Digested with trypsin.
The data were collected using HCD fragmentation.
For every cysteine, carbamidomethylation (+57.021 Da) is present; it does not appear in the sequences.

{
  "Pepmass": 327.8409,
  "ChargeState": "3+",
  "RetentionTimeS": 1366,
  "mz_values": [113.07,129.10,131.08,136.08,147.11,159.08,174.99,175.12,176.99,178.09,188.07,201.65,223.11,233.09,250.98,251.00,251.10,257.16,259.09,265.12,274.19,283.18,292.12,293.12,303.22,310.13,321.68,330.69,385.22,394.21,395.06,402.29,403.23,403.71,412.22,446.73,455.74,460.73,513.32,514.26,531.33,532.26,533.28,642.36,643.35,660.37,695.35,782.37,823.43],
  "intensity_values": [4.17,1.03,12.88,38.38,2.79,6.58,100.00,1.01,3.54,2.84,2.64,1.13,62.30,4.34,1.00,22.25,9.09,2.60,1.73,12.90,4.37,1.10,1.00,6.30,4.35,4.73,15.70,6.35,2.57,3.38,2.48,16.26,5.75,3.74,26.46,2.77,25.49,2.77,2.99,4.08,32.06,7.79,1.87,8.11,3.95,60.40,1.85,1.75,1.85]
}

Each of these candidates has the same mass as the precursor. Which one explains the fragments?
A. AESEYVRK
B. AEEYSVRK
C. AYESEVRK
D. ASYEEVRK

ASYEEVRK, labeled D.

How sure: firm
Assigned peaks: y(1)-H2O (129.10) | a(2) (131.08) | imm Y (136.08) | y(1) (147.11) | b(2) (159.08) | y(3)++ (201.65) | int. SY-CO (223.11) | int. SY-H2O (233.09) | int. SY (251.10) | y(4)-H2O++ (257.16) | int. EE (259.09) | int. YE-CO (265.12) | int. YE (293.12) | y(2) (303.22) | y(5)-H2O++ (321.68) | y(5)++ (330.69) | int. EVR (385.22) | y(3) (402.29) | y(6)-NH3++ (403.71) | y(6)++ (412.22) | y(7)-H2O++ (446.73) | y(7)++ (455.74) | y(4)-H2O (513.32) | y(4) (531.33) | y(5)-H2O (642.36) | y(5)-NH3 (643.35) | y(5) (660.37)